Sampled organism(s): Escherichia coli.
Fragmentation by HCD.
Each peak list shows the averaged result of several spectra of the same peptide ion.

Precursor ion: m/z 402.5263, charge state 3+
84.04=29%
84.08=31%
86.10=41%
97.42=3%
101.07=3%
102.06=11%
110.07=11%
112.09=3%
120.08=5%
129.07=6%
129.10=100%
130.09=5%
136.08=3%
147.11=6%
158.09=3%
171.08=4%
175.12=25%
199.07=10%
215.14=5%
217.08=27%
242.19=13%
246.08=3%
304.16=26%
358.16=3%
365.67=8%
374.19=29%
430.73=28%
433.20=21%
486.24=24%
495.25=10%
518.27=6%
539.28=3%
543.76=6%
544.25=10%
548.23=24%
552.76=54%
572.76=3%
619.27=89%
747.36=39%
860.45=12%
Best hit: TN(+0.98)ELKADEER (99%)
Monoisotopic mass: 1204.5572 Da
Matched intensity: 78%
Protein's organism: Escherichia coli
Residues the ladder does not order: none
Peak annotations:
84.04 → imm E-H2O
84.08 → imm K-NH3
86.10 → imm L/I
102.06 → imm E
112.09 → imm R-NH3
158.09 → y1-NH3
175.12 → y1
199.07 → b2-H2O
217.08 → b2
242.19 → internal LK
304.16 → y2
358.16 → internal N(+0.98)EL
365.67 → y6-NH3++
374.19 → y6++
430.73 → y7++
433.20 → y3
486.24 → y8-H2O++
495.25 → y8++
543.76 → y9-H2O++
544.25 → y9-NH3++
548.23 → y4
552.76 → y9++
619.27 → y5
747.36 → y6
860.45 → y7